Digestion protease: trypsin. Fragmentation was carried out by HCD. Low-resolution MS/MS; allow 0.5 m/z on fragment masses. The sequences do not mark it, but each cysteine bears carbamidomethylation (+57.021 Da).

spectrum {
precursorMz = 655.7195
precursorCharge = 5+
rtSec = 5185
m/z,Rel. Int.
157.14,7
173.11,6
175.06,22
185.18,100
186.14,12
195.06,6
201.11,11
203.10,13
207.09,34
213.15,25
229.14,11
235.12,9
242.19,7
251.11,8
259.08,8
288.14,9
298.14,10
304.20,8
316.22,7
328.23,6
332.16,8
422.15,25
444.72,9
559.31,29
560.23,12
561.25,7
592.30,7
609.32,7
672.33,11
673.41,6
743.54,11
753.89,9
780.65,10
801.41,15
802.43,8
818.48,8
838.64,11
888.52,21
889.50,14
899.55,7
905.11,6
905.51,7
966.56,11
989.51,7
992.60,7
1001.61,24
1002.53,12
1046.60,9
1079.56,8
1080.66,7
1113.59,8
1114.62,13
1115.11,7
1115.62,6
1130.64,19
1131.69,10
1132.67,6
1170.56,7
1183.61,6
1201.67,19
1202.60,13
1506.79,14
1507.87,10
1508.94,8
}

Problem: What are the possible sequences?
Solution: VLDSFSNGVQHLDDLKGTFAELSELHCDK
Probability: 99%
Competing matches: none

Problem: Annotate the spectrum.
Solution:
422.15 y3
559.31 y4
672.33 y5
801.41 y6
888.52 y7
444.72 y7++
1001.61 y8
1130.64 y9
1201.67 y10
1506.79 y13
753.89 y13++
989.51 y17++
1114.62 y19++
743.54 y19+++
213.15 b2
328.23 b3
1113.59 y9-NH3
1183.61 y10-H2O
185.18 a2
560.23 y4 isotope
673.41 y5 isotope
889.50 y7 isotope
1002.53 y8 isotope
1131.69 y9 isotope
1202.60 y10 isotope
1507.87 y13 isotope

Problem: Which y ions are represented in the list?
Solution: y3, y4, y5, y6, y7, y8, y9, y10, y13, y17 and y19.

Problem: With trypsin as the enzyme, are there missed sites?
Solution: No cut occurred after K16, so the count is 1.